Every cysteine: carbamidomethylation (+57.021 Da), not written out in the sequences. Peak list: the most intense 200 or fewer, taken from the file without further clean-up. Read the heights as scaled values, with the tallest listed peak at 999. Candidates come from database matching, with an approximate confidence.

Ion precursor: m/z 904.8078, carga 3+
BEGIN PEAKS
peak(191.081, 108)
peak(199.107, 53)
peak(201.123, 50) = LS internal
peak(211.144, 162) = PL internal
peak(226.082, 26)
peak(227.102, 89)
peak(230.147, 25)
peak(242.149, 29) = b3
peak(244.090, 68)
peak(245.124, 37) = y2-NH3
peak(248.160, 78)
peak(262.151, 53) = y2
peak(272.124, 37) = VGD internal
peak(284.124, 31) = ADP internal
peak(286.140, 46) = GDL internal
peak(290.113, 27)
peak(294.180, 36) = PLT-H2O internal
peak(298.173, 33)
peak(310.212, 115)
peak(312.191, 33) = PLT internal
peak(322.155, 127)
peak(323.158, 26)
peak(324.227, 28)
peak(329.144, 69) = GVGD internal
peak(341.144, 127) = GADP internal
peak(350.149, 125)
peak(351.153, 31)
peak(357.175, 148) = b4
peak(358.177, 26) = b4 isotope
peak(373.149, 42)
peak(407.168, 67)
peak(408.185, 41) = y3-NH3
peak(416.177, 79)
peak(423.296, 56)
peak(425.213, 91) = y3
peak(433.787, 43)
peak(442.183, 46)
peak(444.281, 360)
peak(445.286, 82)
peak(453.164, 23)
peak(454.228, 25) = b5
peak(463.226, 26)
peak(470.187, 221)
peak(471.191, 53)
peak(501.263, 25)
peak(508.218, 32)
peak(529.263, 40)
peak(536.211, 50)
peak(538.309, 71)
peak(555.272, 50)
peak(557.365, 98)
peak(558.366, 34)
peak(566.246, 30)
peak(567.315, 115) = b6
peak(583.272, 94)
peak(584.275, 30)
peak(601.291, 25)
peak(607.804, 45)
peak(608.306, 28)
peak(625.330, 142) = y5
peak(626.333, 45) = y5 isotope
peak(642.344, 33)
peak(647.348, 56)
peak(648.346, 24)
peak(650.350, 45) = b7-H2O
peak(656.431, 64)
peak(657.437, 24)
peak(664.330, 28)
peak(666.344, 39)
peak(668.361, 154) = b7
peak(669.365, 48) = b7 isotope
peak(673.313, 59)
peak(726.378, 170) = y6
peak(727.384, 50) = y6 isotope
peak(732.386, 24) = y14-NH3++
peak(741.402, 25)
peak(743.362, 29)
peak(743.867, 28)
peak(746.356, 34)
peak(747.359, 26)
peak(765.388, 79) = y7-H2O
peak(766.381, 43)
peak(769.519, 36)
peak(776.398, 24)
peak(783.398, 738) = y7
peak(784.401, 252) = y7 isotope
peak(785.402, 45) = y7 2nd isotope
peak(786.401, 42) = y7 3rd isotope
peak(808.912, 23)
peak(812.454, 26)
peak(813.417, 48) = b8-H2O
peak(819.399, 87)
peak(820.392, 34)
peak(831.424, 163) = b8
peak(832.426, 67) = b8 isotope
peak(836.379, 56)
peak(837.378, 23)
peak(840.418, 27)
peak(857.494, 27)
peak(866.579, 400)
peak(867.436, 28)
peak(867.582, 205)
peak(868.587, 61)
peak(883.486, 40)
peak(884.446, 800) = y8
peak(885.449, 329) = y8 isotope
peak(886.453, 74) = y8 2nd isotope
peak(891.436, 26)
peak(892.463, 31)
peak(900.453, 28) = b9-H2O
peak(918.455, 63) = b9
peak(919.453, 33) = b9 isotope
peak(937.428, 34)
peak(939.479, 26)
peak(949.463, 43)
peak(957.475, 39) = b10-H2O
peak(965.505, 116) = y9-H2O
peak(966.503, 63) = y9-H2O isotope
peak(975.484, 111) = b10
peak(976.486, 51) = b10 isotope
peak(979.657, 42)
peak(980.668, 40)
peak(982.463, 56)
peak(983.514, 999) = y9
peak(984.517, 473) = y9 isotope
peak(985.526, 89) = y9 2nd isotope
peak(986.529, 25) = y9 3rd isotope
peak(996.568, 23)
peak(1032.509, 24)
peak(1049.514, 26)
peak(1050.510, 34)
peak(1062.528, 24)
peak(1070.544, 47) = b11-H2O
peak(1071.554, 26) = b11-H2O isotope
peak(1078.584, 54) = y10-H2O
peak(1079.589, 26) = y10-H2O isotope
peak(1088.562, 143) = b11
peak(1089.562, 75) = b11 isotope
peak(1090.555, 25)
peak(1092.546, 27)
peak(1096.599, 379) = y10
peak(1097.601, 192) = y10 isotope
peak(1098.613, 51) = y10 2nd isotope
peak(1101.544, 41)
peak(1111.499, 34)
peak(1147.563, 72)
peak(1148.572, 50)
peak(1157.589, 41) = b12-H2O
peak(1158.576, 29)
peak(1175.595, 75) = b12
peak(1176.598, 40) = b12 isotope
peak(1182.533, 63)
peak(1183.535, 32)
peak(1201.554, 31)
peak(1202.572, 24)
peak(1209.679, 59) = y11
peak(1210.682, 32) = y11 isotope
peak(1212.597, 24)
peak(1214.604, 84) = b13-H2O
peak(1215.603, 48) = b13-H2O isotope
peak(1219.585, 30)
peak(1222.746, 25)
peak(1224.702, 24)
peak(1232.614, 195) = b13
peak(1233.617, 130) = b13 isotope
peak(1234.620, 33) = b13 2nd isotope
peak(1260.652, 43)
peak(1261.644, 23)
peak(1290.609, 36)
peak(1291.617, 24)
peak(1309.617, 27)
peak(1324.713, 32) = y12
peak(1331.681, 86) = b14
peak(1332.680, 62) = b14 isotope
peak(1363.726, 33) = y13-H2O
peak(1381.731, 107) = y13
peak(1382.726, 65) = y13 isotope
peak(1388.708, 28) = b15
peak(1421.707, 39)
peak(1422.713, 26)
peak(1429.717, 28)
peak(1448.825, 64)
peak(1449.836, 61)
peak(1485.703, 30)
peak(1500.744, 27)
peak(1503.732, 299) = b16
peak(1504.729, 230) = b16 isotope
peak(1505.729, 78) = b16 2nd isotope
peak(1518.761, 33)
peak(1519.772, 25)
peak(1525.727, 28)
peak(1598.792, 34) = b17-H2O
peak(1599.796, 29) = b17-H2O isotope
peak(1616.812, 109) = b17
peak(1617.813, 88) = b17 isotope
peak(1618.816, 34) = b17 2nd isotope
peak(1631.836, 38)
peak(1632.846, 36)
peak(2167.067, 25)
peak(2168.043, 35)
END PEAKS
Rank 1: LGADPLTYSGLSGVGDLIVTGTSIYSR
Conf.: 0.99
Modifications: none
Molecular formula: C120H194N30O41
Explained intensity: 62%
Cleavages seen: 22 of 26
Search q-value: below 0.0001
Source protein: Glycerol-3-phosphate dehydrogenase [NAD(P)+] (gpsA, Q93D83)
Protein's organism: Streptococcus mutans

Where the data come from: The sample is from Streptococcus mutans serotype C. Conditions of this sample: material: cytoplasmic membrane; medium: Terleckyj defined medium; genotype: srtA deletion. Proteins were proteolysed with trypsin. Acquisition instrument: Q Exactive HF.